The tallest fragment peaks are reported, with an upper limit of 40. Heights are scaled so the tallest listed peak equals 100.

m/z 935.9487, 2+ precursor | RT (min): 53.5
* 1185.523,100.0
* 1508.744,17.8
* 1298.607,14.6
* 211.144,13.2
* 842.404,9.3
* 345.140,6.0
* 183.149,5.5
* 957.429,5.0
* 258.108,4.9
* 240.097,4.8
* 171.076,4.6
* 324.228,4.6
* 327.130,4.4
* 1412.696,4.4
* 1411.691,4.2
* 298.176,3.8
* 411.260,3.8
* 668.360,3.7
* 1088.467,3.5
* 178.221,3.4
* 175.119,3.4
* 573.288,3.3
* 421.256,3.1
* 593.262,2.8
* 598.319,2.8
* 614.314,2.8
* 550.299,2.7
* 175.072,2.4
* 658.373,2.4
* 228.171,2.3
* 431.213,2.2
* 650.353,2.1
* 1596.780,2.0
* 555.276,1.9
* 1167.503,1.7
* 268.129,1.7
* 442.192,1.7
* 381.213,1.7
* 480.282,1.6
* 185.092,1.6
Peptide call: SSTSPLLPMDYEEFVR (confidence 99%)
Modifications: none
Formula: C83H127N19O28S
Error: +0.5 ppm
Share of listed intensity explained: 85%
Bonds covered: 11 of 15
Source protein: Glycogen [starch] synthase, liver (GYS2, P54840)
Position in protein: 483-498
Termini: one end was not made by the enzyme
Stretches of unproven order: T3-S4, Y11-E12, F14-V15
Fragment annotation:
* 1185.523,100.0 (y9)
* 1508.744,17.8 (y12)
* 1298.607,14.6 (y10)
* 211.144,13.2 (PL internal)
* 842.404,9.3 (y6)
* 345.140,6.0 (b4-H2O)
* 183.149,5.5 (PL-CO internal)
* 957.429,5.0 (y7)
* 258.108,4.9 (b3-H2O)
* 240.097,4.8 (?)
* 171.076,4.6 (?)
* 324.228,4.6 (PLL internal)
* 327.130,4.4 (?)
* 1412.696,4.4 (y11 isotope)
* 1411.691,4.2 (y11)
* 298.176,3.8 (SPL internal)
* 411.260,3.8 (SPLL internal)
* 668.360,3.7 (b7-H2O)
* 1088.467,3.5 (y8)
* 178.221,3.4 (?)
* 175.119,3.4 (y1)
* 573.288,3.3 (b6)
* 421.256,3.1 (y3)
* 593.262,2.8 (y9 2+)
* 598.319,2.8 (?)
* 614.314,2.8 (?)
* 550.299,2.7 (y4)
* 175.072,2.4 (b2)
* 658.373,2.4 (?)
* 228.171,2.3 (?)
* 431.213,2.2 (?)
* 650.353,2.1 (?)
* 1596.780,2.0 (?)
* 555.276,1.9 (b6-H2O)
* 1167.503,1.7 (y9-H2O)
* 268.129,1.7 (?)
* 442.192,1.7 (b5-H2O)
* 381.213,1.7 (?)
* 480.282,1.6 (?)
* 185.092,1.6 (SP internal)

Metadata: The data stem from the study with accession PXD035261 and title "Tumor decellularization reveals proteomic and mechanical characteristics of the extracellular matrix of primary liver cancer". Sample source (organism): Homo sapiens. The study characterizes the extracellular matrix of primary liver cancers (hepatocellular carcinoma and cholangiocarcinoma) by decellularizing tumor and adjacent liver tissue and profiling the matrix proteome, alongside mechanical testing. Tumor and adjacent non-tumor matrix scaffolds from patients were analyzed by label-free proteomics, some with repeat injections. Digest: trypsin. MS instrument: Orbitrap Fusion Lumos | fragmentation: HCD.